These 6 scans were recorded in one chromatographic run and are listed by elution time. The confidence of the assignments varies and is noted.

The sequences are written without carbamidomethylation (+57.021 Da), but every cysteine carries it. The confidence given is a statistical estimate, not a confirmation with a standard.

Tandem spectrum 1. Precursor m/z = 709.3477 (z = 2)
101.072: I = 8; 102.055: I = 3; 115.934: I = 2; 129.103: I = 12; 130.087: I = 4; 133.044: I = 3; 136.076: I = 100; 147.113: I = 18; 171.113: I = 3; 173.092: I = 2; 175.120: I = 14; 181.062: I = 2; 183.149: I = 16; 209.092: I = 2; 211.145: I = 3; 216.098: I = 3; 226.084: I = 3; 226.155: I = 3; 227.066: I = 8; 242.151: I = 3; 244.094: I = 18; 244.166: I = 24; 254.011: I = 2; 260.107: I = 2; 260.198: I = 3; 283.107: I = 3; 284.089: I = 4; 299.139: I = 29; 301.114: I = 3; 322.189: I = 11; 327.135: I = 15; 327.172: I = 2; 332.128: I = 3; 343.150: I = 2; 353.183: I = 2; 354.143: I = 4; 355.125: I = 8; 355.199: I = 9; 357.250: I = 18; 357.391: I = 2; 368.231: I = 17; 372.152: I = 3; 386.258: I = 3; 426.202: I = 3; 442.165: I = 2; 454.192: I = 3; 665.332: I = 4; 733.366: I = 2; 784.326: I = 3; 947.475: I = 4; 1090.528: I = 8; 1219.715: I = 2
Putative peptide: QDGAVAMEMQPLK
Posterior probability: 98%
Modified residues: none
Formula: C59H100N16O20S2
Precursor error: +4.7 ppm
Matched intensity: 31%
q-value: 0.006
Protein: Calcium-transporting ATPase (ATP2B3, A0ABI7VRQ7)
Peak labels: b2 (244.094) | y1 (147.113) | y3 (357.250) | y1-H2O (129.103) | a1 (101.072) | b2-NH3 (227.066) | b4-NH3 (355.125) | b4-H2O (354.143) | y8 (947.475) | b3-NH3 (284.089) | y1-NH3 (130.087) | y2 (260.198) | b5-NH3 (454.192) | int AME (332.128) | immonium E (102.055) | b2-H2O (226.084) | a2 (216.098) | b8-H2O (784.326) | int AVA (242.151) | b3 (301.114) | b3-H2O (283.107) | b4 (372.152)

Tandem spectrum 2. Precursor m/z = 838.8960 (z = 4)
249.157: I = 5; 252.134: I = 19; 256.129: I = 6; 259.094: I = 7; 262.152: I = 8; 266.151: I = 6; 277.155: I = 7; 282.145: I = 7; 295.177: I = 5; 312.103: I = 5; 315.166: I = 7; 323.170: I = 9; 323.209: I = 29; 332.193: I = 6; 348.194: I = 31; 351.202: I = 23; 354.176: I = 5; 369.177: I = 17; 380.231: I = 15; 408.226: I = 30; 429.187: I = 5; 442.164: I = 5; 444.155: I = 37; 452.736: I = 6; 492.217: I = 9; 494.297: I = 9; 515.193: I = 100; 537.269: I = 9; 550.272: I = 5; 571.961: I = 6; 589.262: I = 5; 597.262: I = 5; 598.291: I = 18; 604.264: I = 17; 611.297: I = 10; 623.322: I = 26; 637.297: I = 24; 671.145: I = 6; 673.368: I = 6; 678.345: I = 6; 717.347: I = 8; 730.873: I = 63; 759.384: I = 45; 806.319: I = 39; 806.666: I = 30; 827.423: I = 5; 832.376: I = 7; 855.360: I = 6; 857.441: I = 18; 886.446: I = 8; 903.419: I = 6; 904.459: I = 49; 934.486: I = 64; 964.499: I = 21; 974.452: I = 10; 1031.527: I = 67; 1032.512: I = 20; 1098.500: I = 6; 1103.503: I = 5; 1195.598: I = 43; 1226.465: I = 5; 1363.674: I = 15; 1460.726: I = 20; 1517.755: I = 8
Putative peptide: [Acetyl]-AAPSPSGGGGGSGGGSGSGTPGPVGPPAPGHPAVSSMQGK
Posterior probability: 90%
Modified residues: acetylation on the N-terminus
Formula: C139H218N44O51S
Precursor error: +0.3 ppm
Matched intensity: 49%
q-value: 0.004
Protein: mitogen-activated protein kinase kinase (MAP2K4, A0ABI8A3U8)
Peak labels: y20^2+ (934.486) | y15^2+ (730.873) | y9 (904.459) | y16^2+ (759.384) | y12 (1195.598) | int PGPVG (408.226) | y20^3+ (623.322) | y6 (637.297) | int PGPV (351.202) | y15 (1460.726) | int PGP (252.134) | y18^2+ (857.441) | y12^2+ (598.291) | b4 (369.177) | y14 (1363.674) | int GPPA (323.170) | y16 (1517.755) | y9-H2O (886.446) | y3-NH3 (315.166) | b3 (282.145) | y18^3+ (571.961) | int APS (256.129) | int PPA (266.151) | y9^2+ (452.736) | y3 (332.193) | y5 (550.272)

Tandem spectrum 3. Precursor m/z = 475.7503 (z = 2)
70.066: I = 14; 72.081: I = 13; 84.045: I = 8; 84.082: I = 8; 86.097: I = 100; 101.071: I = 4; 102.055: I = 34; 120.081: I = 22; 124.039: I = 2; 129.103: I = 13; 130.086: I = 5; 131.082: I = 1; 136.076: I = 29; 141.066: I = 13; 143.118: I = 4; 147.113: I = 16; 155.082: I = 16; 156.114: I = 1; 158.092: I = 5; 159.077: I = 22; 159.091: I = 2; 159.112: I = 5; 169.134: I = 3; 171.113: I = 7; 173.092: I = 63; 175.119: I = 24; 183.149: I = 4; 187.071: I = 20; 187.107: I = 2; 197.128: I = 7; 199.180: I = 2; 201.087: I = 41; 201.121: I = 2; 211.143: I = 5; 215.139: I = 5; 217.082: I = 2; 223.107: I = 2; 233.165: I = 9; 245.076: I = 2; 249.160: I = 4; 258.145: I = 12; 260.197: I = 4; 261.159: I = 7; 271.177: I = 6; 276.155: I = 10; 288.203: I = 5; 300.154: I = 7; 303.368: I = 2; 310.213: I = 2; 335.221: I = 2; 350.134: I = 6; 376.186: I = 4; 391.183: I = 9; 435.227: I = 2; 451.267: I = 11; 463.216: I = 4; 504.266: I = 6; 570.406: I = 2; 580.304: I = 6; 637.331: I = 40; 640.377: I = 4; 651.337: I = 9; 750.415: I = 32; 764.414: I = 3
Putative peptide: AELGEYIR
Posterior probability: 95%
Modified residues: none
Formula: C42H67N11O14
Precursor error: -0.9 ppm
Matched intensity: 65%
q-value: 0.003
Protein: AAA+ ATPase domain-containing protein (DYNC1H1, A0ABI7XU61)
Peak labels: immonium L/I (86.097) | a2 (173.092) | b2 (201.087) | y5 (637.331) | immonium E (102.055) | y6 (750.415) | immonium Y (136.076) | y1 (175.119) | int GE-CO (159.077) | int GE (187.071) | y3 (451.267) | immonium E-H2O (84.045) | int LG (171.113) | int ELG (300.154) | y4 (580.304) | y2-NH3 (271.177) | int GEY (350.134) | y2 (288.203) | y1-NH3 (158.092) | int LG-CO (143.118) | int LGEY (463.216)

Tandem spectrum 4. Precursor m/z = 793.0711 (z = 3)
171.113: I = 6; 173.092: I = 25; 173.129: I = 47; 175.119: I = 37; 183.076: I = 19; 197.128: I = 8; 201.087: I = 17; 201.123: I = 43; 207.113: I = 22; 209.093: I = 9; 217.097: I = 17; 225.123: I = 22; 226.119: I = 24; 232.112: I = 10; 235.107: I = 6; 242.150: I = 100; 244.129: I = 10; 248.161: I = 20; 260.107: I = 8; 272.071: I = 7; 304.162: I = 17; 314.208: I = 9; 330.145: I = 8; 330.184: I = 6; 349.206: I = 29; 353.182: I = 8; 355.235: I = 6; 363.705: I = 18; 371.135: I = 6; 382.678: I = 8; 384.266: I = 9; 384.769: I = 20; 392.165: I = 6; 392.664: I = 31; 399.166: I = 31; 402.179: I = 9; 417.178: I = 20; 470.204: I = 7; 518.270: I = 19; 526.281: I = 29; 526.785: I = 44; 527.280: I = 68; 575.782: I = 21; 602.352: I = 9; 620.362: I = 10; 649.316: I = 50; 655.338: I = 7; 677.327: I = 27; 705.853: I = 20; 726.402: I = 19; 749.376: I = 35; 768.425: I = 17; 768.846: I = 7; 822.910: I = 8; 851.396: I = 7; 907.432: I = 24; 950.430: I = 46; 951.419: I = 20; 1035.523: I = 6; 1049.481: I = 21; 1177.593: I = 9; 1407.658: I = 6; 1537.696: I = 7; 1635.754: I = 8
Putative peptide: LQIQCVVEDDKVGTDMLEER
Posterior probability: 90%
Modified residues: only the fixed ones
Formula: C98H165N27O37S2
Precursor error: +25.8 ppm
Matched intensity: 29%
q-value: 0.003
Protein: Elongation factor 1-beta (EEF1B2, A0ABI7ZC41)
Peak labels: b2 (242.150) | y8 (950.430) | y1 (175.119) | y5 (677.327) | b16-H2O^2+ (907.432) | b2-NH3 (225.123) | y9 (1049.481) | b12-NH3^2+ (705.853) | y2 (304.162) | y10 (1177.593) | int IQC (402.179) | y14 (1635.754) | y13^2+ (768.846) | b3 (355.235) | y12 (1407.658)

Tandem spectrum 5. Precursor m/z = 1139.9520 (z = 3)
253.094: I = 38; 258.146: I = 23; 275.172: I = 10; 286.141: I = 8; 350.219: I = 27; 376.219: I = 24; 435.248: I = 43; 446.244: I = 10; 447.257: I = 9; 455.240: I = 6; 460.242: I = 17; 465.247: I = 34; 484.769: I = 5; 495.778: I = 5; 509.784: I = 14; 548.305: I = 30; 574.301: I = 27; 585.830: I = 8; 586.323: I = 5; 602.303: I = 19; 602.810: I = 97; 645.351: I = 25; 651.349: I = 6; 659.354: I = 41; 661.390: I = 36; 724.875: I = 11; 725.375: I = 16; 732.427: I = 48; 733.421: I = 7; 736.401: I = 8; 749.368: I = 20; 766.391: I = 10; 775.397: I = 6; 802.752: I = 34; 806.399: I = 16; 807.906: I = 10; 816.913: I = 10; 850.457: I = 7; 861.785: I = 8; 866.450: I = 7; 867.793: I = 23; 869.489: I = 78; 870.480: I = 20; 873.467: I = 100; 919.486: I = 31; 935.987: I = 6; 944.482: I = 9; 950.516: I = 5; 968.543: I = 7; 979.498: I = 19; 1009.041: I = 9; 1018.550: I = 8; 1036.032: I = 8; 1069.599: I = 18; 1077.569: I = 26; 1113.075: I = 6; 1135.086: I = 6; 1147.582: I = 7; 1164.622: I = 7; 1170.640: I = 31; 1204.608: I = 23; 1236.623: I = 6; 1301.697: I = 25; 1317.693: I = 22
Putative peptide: VIHDHFGIVEGLMTTVHAITATQK[Acetyl]TVDGP[Oxidation]SGK
Posterior probability: 60%
Not ruled out: something else 40%
Peak labels: b11^2+ (602.810) | b12^2+ (659.354) | b4 (465.247) | b8 (919.486) | b3 (350.219) | b10^2+ (574.301) | b20-H2O^2+ (1077.569) | b11 (1204.608) | b12 (1317.693) | b6 (749.368) | b18^2+ (979.498) | b5 (602.303) | b8^2+ (460.242) | b7 (806.399) | b13^2+ M+1 (725.375) | b9^2+ (509.784) | b13^2+ (724.875) | b15-H2O^2+ (816.913) | y15^2+ (766.391) | b19^2+ (1036.032) | int VEG (286.141) | b9 (1018.550) | b10 (1147.582) | b16-H2O^2+ (866.450) | b21-H2O^2+ (1113.075) | b23^2+ (1236.623) | b14^2+ (775.397) | int HFGI (455.240)

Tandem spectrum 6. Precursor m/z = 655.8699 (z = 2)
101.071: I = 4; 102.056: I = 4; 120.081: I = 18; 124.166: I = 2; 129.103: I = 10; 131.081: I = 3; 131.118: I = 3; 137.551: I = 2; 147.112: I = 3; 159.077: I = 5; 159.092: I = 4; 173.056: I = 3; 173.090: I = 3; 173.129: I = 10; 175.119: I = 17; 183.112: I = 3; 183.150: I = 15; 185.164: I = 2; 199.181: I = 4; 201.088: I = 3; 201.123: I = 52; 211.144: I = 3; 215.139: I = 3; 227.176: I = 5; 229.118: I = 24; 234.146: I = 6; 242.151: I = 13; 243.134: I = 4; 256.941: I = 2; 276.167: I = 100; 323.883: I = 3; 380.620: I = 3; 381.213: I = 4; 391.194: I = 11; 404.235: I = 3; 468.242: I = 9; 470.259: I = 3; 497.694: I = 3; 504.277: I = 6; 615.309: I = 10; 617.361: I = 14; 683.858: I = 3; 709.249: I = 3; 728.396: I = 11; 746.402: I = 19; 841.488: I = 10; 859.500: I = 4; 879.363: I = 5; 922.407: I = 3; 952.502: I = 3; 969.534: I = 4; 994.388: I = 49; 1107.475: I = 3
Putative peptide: DLLQIIFSFSK
Posterior probability: 99%
Modified residues: none
Formula: C63H99N13O17
Precursor error: -2.2 ppm
Matched intensity: 33%
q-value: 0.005
Protein: PROP1-like PPR domain-containing protein (LRPPRC, A0ABI7XU63)
Peak labels: a2 (201.123) | b2 (229.118) | immonium F (120.081) | y6 (728.396) | y1-H2O (129.103) | y7 (841.488) | y5 (615.309) | y4 (468.242) | y2 (234.146) | y3 (381.213) | y8 (969.534) | immonium Q (101.071) | y1 (147.112) | b4 (470.259) | y8-NH3 (952.502)

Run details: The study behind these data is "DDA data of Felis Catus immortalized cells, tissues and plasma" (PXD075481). Species: Felis catus. Digestion: trypsin. Instrument: Q Exactive HF, HCD.